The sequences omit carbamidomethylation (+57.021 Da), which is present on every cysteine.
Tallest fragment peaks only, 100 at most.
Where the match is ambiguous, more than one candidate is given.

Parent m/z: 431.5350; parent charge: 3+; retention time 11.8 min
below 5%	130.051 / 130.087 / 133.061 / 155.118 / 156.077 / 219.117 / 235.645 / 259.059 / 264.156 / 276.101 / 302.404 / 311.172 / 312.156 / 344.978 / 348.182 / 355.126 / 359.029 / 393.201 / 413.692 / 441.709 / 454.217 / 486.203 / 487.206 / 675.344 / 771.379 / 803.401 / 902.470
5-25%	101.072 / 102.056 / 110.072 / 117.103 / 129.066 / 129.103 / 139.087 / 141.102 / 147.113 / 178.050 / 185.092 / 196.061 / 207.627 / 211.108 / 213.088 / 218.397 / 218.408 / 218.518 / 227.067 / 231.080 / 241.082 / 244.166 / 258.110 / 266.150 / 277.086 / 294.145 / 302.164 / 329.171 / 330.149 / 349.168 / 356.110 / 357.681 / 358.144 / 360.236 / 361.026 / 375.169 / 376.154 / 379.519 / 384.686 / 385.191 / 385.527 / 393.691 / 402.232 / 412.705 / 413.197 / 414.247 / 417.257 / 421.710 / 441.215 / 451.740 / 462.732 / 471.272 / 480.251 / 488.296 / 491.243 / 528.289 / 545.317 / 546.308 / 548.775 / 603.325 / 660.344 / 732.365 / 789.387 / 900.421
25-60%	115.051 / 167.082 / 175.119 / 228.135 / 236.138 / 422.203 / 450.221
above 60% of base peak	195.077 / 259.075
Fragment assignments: 175.119 = y(1), 417.257 = y(2), 545.317 = y(3), 660.344 = y(4), 789.387 = y(5), 277.086 = b(2), 376.154 = b(3), 528.289 = y(3)-NH3, 771.379 = y(5)-H2O, 900.421 = y(6)-NH3, 450.221 = y(6)-H2O++, 213.088 = b(2)-CH4SO, 259.075 = b(2)-H2O, 312.156 = b(3)-CH4SO, 358.144 = b(3)-H2O, 486.203 = b(4)-H2O, 102.056 = a(1), 375.169 = internal-M[Oxidation]VQ, 101.072 = immonium Q
Ranking: {"EM[Oxidation]VQEDQK[GG]R": "near certain"}
Modifications: oxidation on M2 and a diglycine remnant of ubiquitin on K8
Formula: C50H85N17O21S
Precursor mass error: +0.4 ppm
Intensity explained: 32%
Cleavages seen: 7 of 8
Source protein: ADP-ribosylation factor-binding protein GGA1 (GGA1, Q9UJY5)
Residues: 199-207
Organism: Homo sapiens
Residues whose order the peaks leave open: E1-M2

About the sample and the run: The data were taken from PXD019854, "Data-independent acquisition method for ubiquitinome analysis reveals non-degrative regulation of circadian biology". Sample organism: Homo sapiens. Conditions of this sample: strain: U2OS; material: cells; treatment: MG132 (proteasome inhibitor); dose: 10 µM; time: 4 h; medium: DMEM with 10% fetal bovine serum; extract: diGly (K-ε-GG) antibody enrichment; fraction: pool P2. The protease here was trypsin. Recorded with HCD fragmentation (instrument: Q Exactive).